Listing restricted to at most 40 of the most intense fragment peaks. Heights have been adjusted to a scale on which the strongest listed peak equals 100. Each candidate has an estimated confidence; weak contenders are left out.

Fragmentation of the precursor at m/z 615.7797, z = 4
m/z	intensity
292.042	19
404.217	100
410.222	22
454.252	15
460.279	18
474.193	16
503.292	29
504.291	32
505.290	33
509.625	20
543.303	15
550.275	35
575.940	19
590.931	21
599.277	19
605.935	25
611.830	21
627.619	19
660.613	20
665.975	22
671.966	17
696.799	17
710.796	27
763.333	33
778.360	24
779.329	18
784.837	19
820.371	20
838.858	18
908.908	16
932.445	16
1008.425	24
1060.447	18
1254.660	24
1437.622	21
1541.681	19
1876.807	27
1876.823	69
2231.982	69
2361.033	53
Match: VEFAHHGVFYHQGQC[+57.0215]C[+57.0215]VAASR (85%); else other (15%)
Calculated monoisotopic mass: 2459.1012 Da
Error: -4.7 ppm
Cleavages seen: 8 of 20
Source protein: Aldehyde dehydrogenase 1A1 (Aldh1a1, P24549)
Residues: 288-308
Neutral mass: 2459.090 Da
Cleavage: one end was not made by the enzyme
Fragment annotation: [(404.22, "y4"), (1876.82, "y16"), (2231.98, "y19"), (2361.03, "y20"), (503.29, "y5"), (1008.43, "y9"), (778.36, "b7"), (671.97, "y17 3+")]

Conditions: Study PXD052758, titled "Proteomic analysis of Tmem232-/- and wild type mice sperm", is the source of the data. Material from Mus musculus was analysed. Conditions of this sample: material: sperm from caudal epididymis; time: 8 weeks old; multiplexed genotypes: Tmem232 knockout and wild type. Enzymatic digestion was performed using trypsin. Acquisition was done on timsTOF Pro. Multiply charged fragments may be listed at their singly charged m/z, since the data were charge-deconvoluted.